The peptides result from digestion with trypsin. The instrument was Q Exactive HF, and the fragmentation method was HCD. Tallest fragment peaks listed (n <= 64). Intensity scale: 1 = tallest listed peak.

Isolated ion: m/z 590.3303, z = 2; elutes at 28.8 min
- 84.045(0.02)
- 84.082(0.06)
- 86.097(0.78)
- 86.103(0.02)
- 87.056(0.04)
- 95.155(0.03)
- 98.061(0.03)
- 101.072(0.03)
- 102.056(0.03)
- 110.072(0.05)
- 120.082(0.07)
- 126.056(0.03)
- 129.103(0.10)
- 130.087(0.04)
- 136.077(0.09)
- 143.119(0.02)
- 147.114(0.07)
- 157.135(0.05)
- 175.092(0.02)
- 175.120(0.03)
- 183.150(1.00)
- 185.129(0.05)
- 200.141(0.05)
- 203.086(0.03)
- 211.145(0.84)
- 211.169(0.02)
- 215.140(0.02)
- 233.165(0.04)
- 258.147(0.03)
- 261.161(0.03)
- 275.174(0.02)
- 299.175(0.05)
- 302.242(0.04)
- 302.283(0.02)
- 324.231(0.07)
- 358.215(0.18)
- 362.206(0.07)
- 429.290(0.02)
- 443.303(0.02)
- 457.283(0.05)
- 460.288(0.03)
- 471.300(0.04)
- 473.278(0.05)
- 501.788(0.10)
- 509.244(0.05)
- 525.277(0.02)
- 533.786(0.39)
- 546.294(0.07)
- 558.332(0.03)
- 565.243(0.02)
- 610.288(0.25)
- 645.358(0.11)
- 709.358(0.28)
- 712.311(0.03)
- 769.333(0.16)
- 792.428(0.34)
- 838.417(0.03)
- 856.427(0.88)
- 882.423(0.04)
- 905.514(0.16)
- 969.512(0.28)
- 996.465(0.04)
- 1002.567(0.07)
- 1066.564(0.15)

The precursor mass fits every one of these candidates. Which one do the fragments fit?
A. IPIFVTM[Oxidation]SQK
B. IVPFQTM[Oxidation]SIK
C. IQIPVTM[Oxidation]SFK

Chosen: A (IPIFVTM[Oxidation]SQK). In terms of matched b and y ions, the counts are 13 for A, 4 for B and 3 for C.

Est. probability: 0.99
Fragment ions:
84.05  Imm-Q-NH3
84.08  Imm-K-NH3
86.10  Imm-L/I
101.07  Imm-Q
120.08  Imm-F
129.10  y1-H2O
130.09  y1-NH3
147.11  y1
183.15  a2
211.15  b2
233.17  int IF-CO
258.15  y2-NH3
261.16  int IF
275.17  y2
324.23  b3
358.22  int PIF
362.21  y3
443.30  a4
457.28  int PIFV
471.30  b4
501.79  y9-CH4SO 2+
509.24  y4
525.28  y9-NH3 2+
533.79  y9 2+
546.29  y5-CH4SO
558.33  p-CH4SO 2+
610.29  y5
645.36  y6-CH4SO
709.36  y6
792.43  y7-CH4SO
838.42  y7-H2O
856.43  y7
905.51  y8-CH4SO
969.51  y8
1002.57  y9-CH4SO
1066.56  y9